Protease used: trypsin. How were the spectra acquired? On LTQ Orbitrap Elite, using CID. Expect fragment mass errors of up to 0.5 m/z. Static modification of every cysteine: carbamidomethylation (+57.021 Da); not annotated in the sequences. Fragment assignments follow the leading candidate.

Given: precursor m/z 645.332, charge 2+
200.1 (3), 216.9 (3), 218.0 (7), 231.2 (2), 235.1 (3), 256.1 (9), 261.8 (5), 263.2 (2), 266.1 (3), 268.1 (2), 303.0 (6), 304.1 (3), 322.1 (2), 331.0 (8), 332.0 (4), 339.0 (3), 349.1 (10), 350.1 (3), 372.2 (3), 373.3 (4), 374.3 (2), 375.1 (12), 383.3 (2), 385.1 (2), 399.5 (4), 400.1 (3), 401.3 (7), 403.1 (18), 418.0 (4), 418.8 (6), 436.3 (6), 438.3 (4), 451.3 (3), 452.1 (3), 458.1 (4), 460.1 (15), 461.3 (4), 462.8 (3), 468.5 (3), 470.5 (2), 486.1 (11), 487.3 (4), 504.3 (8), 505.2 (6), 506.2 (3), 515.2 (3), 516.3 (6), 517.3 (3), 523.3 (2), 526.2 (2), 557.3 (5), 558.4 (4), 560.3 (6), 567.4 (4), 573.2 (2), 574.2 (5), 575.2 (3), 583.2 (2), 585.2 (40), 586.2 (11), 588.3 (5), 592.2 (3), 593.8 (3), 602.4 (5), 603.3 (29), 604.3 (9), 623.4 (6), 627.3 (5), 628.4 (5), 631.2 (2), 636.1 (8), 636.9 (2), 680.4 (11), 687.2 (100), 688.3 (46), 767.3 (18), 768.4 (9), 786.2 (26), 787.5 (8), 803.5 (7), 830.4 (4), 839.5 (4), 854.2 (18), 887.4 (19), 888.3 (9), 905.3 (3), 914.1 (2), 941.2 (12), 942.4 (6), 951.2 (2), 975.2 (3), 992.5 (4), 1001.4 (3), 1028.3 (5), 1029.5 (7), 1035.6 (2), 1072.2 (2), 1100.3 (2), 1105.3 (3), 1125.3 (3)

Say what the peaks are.
y2 = 303.0; y6 = 687.2; y7 = 786.2; y8 = 887.4; b3 = 256.1; b4 = 403.1; b5 = 504.3; b6 = 603.3; y5-NH3 = 573.2; b4-H2O = 385.1; b5-H2O = 486.1; b6-H2O = 585.2; a4 = 375.1; p-H2O++ = 636.1; b5-H2O M+1 = 487.3; b6-H2O M+1 = 586.2; b6 M+1 = 604.3; y6 M+1 = 688.3; y8 M+1 = 888.3

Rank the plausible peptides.
SPAFTVPESAQR (prob. 0.99)

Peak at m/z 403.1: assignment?
m/z 403.1 corresponds to b4, i.e. the first 4 residues (SPAF), charge 1+.

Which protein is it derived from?
Cell division activator CedA (cedA, P0AE61), residues 56 to 67.

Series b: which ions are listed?
b3, b4, b5 and b6.

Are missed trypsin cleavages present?
No site was missed.